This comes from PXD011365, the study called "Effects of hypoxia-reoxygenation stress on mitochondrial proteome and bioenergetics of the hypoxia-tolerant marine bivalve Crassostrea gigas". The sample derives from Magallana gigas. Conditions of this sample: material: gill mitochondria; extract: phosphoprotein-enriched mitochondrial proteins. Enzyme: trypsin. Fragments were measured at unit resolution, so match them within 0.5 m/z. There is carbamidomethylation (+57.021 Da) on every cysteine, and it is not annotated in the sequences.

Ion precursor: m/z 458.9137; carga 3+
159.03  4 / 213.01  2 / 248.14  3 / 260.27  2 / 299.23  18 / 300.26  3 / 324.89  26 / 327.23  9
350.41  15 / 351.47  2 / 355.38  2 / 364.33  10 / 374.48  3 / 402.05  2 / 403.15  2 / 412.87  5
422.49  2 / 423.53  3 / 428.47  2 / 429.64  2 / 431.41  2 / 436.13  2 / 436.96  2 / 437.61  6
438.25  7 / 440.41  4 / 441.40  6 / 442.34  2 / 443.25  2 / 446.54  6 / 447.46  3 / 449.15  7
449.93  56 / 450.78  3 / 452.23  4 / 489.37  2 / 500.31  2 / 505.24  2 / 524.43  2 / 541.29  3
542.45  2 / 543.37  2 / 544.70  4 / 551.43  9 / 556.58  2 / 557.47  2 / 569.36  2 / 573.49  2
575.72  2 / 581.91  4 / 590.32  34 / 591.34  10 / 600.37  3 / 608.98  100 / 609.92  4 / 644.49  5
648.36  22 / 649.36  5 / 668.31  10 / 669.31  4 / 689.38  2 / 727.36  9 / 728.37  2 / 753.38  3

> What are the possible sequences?
SADEKPVPIQYK
Estimated probability: 0.99

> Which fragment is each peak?
608.98 y10²⁺; 324.89 y5²⁺ or y8³⁺; 648.36 y5; 364.33 b7²⁺; 551.43 y9²⁺ or y4; 727.36 b7; 438.25 y3; 649.36 y5 M+1; 644.49 y11²⁺; 412.87 b8²⁺; 159.03 b2; 728.37 b7 M+1